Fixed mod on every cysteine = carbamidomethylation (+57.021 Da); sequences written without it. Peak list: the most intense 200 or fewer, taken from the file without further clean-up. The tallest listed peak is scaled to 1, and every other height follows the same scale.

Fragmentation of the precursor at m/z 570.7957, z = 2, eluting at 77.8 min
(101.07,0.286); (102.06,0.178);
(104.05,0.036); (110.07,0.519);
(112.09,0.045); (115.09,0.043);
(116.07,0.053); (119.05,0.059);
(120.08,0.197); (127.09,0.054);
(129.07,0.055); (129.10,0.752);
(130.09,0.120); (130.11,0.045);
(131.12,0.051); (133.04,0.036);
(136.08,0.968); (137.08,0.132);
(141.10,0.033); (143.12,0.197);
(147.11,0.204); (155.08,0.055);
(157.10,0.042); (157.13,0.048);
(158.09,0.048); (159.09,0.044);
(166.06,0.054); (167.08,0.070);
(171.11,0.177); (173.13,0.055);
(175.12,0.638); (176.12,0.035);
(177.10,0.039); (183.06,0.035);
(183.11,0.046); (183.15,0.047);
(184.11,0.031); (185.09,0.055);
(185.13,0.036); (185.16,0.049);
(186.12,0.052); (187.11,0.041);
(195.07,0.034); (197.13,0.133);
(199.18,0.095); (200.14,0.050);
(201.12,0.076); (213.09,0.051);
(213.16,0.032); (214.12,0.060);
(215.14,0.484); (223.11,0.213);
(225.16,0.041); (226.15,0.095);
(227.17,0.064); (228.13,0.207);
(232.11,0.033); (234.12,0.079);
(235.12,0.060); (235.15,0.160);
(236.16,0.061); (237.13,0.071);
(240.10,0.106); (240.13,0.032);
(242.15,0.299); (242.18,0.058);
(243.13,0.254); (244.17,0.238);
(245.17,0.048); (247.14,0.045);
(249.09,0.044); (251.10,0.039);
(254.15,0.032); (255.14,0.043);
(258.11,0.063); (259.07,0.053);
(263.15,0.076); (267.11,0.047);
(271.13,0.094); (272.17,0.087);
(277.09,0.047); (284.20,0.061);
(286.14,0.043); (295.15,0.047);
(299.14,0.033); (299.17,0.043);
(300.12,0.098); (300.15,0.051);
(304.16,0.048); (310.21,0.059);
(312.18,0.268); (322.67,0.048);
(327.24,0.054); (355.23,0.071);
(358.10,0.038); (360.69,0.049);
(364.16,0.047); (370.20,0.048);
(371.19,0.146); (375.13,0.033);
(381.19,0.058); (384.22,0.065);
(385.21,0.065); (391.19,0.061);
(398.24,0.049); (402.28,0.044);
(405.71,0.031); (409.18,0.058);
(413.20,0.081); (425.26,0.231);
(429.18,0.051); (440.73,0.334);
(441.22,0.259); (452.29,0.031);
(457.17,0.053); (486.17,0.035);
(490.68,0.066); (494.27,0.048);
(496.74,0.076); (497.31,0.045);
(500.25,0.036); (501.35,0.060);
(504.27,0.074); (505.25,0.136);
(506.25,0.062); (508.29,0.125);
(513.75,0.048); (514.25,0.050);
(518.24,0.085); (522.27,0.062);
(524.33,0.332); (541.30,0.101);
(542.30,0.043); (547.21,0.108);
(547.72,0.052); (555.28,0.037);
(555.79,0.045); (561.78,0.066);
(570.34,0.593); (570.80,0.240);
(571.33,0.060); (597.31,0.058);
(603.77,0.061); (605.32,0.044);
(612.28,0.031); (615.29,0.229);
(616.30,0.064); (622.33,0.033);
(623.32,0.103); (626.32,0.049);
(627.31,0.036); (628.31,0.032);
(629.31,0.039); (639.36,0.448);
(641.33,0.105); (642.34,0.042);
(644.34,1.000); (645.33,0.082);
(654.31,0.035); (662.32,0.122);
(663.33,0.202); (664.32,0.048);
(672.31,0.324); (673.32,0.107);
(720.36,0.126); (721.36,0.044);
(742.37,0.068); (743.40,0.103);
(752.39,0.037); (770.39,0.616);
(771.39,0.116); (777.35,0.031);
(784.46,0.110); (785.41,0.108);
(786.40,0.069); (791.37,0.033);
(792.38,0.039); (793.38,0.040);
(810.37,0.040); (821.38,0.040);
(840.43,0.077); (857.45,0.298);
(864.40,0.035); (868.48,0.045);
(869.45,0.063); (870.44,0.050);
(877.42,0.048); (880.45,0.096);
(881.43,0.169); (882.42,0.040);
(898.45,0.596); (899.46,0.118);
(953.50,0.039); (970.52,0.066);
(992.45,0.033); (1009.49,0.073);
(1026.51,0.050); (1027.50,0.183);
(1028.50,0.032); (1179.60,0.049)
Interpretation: LEQMDVIHR
Estimated probability: 0.99
Modified residues: none; Elemental formula: C48H81N15O15S; Theoretical neutral mass: 1139.5757 Da; Intensity explained: 31%; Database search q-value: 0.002
Annotation: y1 at 175.12 | y2 at 312.18 | y3 at 425.26 | y4 at 524.33 | y5 at 639.36 | y6 at 770.39 | y7 at 898.45 | y8 at 1027.50 | b2 at 243.13 | b3 at 371.19 | y1-NH3 at 158.09 | y2-NH3 at 295.15 | y5-NH3 at 622.33 | y6-H2O at 752.39 | y7-H2O at 880.45 | y7-NH3 at 881.43 | y7-H2O^2 at 440.73 | y7-NH3^2 at 441.22 | y8-H2O at 1009.49 | y8-H2O^2 at 505.25 | a2 at 215.14 | precursor-H2O^2 at 561.78 | internal QMD at 375.13 | Q immonium at 101.07 | E immonium at 102.06 | M immonium at 104.05 | H immonium at 110.07 | R-NH3 immonium at 112.09 | y1 isotope at 176.12 | y6 isotope at 771.39 | y7 isotope at 899.46 | y8 isotope at 1028.50

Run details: Sampled organism(s): Mus musculus. Conditions of this sample: genotype: wild type; material: lung; extract: integral membrane fraction (carbonate-extracted); time: adult. Protease for the digest: trypsin.